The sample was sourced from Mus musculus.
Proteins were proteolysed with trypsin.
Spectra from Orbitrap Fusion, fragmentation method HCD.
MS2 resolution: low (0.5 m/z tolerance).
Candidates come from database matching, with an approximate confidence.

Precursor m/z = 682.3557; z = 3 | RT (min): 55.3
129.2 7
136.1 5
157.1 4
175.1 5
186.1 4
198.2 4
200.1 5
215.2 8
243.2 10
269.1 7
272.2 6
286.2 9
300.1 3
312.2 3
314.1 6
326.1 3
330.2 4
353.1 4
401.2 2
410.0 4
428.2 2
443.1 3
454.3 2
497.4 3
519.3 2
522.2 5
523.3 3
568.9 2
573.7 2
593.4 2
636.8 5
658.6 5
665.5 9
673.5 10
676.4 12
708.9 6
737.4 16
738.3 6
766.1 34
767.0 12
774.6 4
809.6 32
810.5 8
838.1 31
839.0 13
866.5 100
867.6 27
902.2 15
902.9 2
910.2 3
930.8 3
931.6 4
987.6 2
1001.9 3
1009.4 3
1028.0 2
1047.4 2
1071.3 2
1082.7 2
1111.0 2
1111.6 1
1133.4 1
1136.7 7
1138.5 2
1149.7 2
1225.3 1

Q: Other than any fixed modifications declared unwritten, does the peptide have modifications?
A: Modifications to report: none.

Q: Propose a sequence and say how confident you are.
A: {"AGGGAGGSGGSGPSAILRLPSYR": "99%"}

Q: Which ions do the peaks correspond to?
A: 175.1 -> y1, 522.2 -> y4, 636.8 -> y11^2+, 665.5 -> y12^2+, 708.9 -> y13^2+, 737.4 -> y14^2+, 766.1 -> y15^2+, 809.6 -> y16^2+, 838.1 -> y17^2+, 866.5 -> y18^2+, 902.2 -> y19^2+, 930.8 -> y20^2+, 987.6 -> y22^2+, 129.2 -> b2, 186.1 -> b3, 243.2 -> b4, 314.1 -> b5, 428.2 -> b7, 353.1 -> b6-H2O, 286.2 -> a5, 676.4 -> precursor-H2O^3+, 136.1 -> imm(Y)

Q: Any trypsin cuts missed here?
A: 1, namely after R18.

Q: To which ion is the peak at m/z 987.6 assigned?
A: m/z: 987.6 | Ion: y22^2+ | Description: the last 22 residues (GGGAGGSGGSGPSAILRLPSYR), charge 2+